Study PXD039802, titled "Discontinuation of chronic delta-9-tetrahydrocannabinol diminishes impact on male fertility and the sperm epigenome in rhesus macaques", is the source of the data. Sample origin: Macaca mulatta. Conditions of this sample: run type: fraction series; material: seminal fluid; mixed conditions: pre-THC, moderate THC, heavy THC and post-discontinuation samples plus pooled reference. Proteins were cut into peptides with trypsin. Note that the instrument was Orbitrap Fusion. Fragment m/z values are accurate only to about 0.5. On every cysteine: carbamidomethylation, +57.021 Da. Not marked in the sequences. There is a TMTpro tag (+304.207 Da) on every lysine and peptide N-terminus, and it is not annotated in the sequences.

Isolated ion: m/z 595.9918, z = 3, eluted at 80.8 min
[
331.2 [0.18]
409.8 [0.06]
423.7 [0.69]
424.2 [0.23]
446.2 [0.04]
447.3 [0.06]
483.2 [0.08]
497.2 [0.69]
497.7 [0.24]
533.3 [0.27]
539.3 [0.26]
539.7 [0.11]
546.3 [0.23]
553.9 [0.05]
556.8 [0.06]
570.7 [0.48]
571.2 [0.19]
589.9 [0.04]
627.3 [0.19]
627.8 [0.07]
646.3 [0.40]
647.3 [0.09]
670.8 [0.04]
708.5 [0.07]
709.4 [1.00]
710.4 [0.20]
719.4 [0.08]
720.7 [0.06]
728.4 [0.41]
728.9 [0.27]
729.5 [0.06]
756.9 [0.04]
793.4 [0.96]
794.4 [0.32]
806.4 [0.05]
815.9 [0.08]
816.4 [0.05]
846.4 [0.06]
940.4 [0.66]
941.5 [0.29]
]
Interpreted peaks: 331.2 y3; 446.2 y4; 533.3 y5; 646.3 y6; 793.4 y7; 940.4 y8; 539.3 y9^2; 447.3 b2; 546.3 b3; 709.4 b4; 846.4 b5; 423.7 b5^2; 497.2 b6^2; 570.7 b7^2; 627.3 b8^2; 728.4 b10^2; 756.9 b11^2; 806.4 b12^2; 719.4 b10-H2O^2; 647.3 y6 isotope; 710.4 b4 isotope; 794.4 y7 isotope; 941.5 y8 isotope
Ranking:
1) AAVYHFFISDGVR | 99%
PTMs: only the fixed ones; Elemental formula: C78[13C]7H125N19[15N]2O21; Error: +0.1 ppm; Cleavages seen: 11 of 12; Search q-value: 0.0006; Observed mass: 1784.954 Da; Order not fixed by the main ion series: A1-A2